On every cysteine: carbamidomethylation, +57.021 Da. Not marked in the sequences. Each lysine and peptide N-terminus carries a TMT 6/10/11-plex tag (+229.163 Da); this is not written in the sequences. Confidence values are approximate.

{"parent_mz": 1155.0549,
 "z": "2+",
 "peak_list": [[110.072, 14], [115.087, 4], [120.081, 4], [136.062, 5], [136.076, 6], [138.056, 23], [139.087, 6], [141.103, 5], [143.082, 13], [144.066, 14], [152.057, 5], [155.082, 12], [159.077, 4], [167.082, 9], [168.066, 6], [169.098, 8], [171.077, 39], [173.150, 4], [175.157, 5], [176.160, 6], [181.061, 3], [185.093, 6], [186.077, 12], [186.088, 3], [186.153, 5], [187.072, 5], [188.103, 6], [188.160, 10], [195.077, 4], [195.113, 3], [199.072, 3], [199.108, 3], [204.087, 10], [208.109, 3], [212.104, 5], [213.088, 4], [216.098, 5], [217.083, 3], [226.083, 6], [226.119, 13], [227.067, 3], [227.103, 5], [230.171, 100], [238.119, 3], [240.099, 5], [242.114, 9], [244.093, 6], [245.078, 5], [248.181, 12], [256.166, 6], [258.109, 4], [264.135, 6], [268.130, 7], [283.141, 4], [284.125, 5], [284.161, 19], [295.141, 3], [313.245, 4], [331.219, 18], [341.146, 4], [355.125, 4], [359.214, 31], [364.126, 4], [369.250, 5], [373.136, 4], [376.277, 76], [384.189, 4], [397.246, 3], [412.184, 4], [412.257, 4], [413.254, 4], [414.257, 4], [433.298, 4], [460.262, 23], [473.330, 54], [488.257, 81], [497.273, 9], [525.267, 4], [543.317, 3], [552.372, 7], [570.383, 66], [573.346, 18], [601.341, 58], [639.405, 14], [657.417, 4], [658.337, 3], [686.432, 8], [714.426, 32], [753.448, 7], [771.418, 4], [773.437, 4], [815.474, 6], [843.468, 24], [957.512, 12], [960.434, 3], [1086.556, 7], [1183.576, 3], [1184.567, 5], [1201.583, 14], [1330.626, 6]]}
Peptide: EELLENEDEQNS(ph)PPK [0.99]
PTMs: phosphorylation on S12; Elemental formula: C89[13C]8H156N21[15N]2O39P; Theoretical neutral mass: 2308.0877 Da; Precursor error: +3.2 ppm; Bonds covered: 12 of 14; From protein: Sister chromatid cohesion protein PDS5 homolog B (Pds5b, Q4VA53); Location: 1270-1284; Organism: Mus musculus; Residues whose order the peaks leave open: Q10-S12
Annotation: 195.113 = internal PP | 216.098 = internal EN-CO | 217.083 = internal ED-CO | 226.083 = internal EN-H2O | 227.067 = internal ED-H2O | 230.171 = intact tag | 240.099 = internal EQ-H2O | 244.093 = internal EN | 245.078 = internal ED | 258.109 = internal EQ | 331.219 = a1 | 355.125 = internal ENE-H2O | 359.214 = b1 | 373.136 = internal ENE | 376.277 = y1 | 460.262 = a2 | 473.330 = y2 | 488.257 = b2 | 552.372 = y3-H2O | 570.383 = y3 | 573.346 = a3 | 601.341 = b3 | 639.405 = y4-H3PO4 | 686.432 = a4 | 714.426 = b4 | 753.448 = y5-H3PO4 | 815.474 = a5 | 843.468 = b5 | 957.512 = b6 | 1086.556 = b7 | 1183.576 = b8-H2O | 1201.583 = b8 | 1330.626 = b9

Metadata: The sample originates from Mus musculus. Sample details: strain: C57BL/6J; material: pancreatic islets.